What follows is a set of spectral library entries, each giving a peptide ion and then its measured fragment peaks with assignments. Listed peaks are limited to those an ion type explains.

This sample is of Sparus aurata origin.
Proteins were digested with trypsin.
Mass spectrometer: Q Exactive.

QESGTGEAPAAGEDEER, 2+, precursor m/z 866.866
129.066[20] internal AG,
131.082[14] internal GT-CO,
141.102[11] internal AP-CO,
159.077[24] internal GT,
169.098[19] internal AP,
175.119[76] y1,
187.071[15] internal GE,
201.087[19] internal EA,
228.098[37] internal SGT-H2O,
230.114[98] a2,
240.098[83] b2-H2O,
240.134[13] internal APA,
241.082[62] b2-NH3,
246.109[22] internal SGT,
258.109[141] b2,
270.109[13] internal TGE-H2O,
288.119[23] internal TGE,
304.162[81] y2,
327.130[46] b3-H2O,
328.114[35] b3-NH3,
345.141[50] b3,
359.157[23] internal TGEA,
384.152[25] b4-H2O,
385.135[34] b4-NH3,
402.163[14] b4,
426.198[13] internal PAAGE,
433.204[115] y3,
485.200[53] b5-H2O,
486.182[89] b5-NH3,
487.216[38] y9²⁺,
503.210[41] b5,
522.734[11] y10²⁺,
541.226[14] internal PAAGED,
542.221[20] b6-H2O,
543.204[48] b6-NH3,
548.232[81] y4,
560.232[11] b6,
671.263[63] b7-H2O,
672.249[40] b7-NH3,
677.275[20] y5,
689.276[21] b7,
734.296[177] y6,
742.300[69] b8-H2O,
743.292[27] b8-NH3,
760.314[26] b8,
805.333[139] y7,
857.862[212] prec-H2O²⁺,
876.370[83] y8,
955.411[23] y9-H2O,
956.397[21] y9-NH3,
973.423[999] y9,
1026.450[19] y10-H2O,
1044.460[325] y10,
1155.495[13] y11-H2O,
1173.504[68] y11,
1230.525[183] y12,
1282.522[14] b14-H2O,
1331.570[44] y13,
1388.596[70] y14,
1475.626[123] y15
Confidence: near certain